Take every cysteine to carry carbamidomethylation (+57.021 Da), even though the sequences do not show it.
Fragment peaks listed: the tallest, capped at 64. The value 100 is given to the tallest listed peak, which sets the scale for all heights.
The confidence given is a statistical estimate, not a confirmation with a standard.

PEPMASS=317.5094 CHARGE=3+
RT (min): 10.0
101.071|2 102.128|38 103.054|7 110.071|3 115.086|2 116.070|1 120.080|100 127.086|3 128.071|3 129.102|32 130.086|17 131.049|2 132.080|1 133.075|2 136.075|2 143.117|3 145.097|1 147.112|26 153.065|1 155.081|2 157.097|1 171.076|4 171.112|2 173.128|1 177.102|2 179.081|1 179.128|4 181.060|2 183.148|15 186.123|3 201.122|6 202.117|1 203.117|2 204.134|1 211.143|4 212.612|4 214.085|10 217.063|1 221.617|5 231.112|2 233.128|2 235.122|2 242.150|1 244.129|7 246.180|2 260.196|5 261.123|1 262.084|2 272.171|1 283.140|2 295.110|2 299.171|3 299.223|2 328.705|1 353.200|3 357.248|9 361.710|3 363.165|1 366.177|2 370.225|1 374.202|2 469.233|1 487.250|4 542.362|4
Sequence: FM(ox)NGKPIK (probable)
Formula: C43H71N11O11S | Monoisotopic mass: 949.5055 Da | Mass error: +0.9 ppm | Intensity explained: 59% | Cleavages seen: 5 of 7 | Measured neutral mass: 949.506 Da | Order not shown by the fragments: F1-M2, G4-K5
Assignments:
101.071|2[unknown] 102.128|38[unknown] 103.054|7[unknown] 110.071|3[unknown] 115.086|2[unknown] 116.070|1[unknown] 120.080|100[imm(F)] 127.086|3[unknown] 128.071|3[unknown] 129.102|32[y1-18] 130.086|17[y1-17] 131.049|2[unknown] 132.080|1[unknown] 133.075|2[unknown] 136.075|2[unknown] 143.117|3[unknown] 145.097|1[unknown] 147.112|26[y1] 153.065|1[unknown] 155.081|2[unknown] 157.097|1[unknown] 171.076|4[unknown] 171.112|2[unknown] 173.128|1[unknown] 177.102|2[unknown] 179.081|1[unknown] 179.128|4[y3^2+] 181.060|2[unknown] 183.148|15[int(PI-28)] 186.123|3[int(GK)] 201.122|6[unknown] 202.117|1[unknown] 203.117|2[unknown] 204.134|1[unknown] 211.143|4[int(PI)] 212.612|4[unknown] 214.085|10[unknown] 217.063|1[unknown] 221.617|5[unknown] 231.112|2[b2-64] 233.128|2[unknown] 235.122|2[unknown] 242.150|1[unknown] 244.129|7[unknown] 246.180|2[unknown] 260.196|5[y2] 261.123|1[unknown] 262.084|2[int(M(ox)N)] 272.171|1[unknown] 283.140|2[unknown] 295.110|2[b2] 299.171|3[unknown] 299.223|2[unknown] 328.705|1[y6^2+] 353.200|3[unknown] 357.248|9[y3] 361.710|3[unknown] 363.165|1[unknown] 366.177|2[unknown] 370.225|1[unknown] 374.202|2[unknown] 469.233|1[unknown] 487.250|4[unknown] 542.362|4[y5]

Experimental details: Taxon: Saccharomycopsis capsularis. Protein cleavage by trypsin. Instrument used: Q Exactive. Fragmentation used: HCD.